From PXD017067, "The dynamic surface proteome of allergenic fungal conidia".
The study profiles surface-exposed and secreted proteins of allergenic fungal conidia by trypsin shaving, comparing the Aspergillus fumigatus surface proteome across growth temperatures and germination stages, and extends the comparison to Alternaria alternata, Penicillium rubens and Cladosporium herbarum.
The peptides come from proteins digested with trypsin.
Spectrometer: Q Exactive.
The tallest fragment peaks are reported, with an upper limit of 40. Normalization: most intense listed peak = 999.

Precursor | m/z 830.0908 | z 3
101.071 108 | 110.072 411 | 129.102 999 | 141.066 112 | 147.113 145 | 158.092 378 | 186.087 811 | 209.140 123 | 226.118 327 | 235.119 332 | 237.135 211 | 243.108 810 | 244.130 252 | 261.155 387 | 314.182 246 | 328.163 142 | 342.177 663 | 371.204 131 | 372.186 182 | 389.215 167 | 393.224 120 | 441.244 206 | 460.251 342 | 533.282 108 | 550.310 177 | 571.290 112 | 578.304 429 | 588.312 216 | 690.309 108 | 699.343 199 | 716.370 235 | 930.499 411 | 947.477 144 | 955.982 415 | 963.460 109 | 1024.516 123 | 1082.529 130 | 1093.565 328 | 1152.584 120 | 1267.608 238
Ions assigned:
m/z 147.113: y1+
m/z 261.155: y2+
m/z 389.215: y3+
m/z 460.251: y4+
m/z 588.312: y5+
m/z 716.370: y6+
m/z 930.499: y8+
m/z 1093.565: y9+
m/z 955.982: y17++
m/z 1024.516: y18++
m/z 186.087: b2+
m/z 243.108: b3+
m/z 342.177: b4+
m/z 441.244: b5+
m/z 578.304: b6+
m/z 1152.584: b12+
m/z 1267.608: b13+
m/z 129.102: y1-H2O+
m/z 244.130: y2-NH3+
m/z 371.204: y3-H2O+
m/z 372.186: y3-NH3+
m/z 699.343: y6-NH3+
m/z 947.477: y17-NH3++
m/z 158.092: a2+
m/z 314.182: a4+
m/z 550.310: a6+
m/z 209.140: internal VH-CO
m/z 235.119: internal HP
m/z 237.135: internal VH
m/z 328.163: internal QQA
m/z 393.224: internal GVVH
m/z 101.071: imm(Q)
m/z 110.072: imm(H)
Ranked matches:
  NAGVVHPTFASADKYTLQQAQNK (99%)
Theoretical neutral mass: 2487.2506 Da
Precursor error: -0.0 ppm
Explained intensity: 91%
Bond coverage: 15 of 22
Source protein: Class I hydrophobin B (rodB, E9QT94)
Residues: 19-41
Neutral mass: 2487.251 Da
Cleavage: one end was not made by the enzyme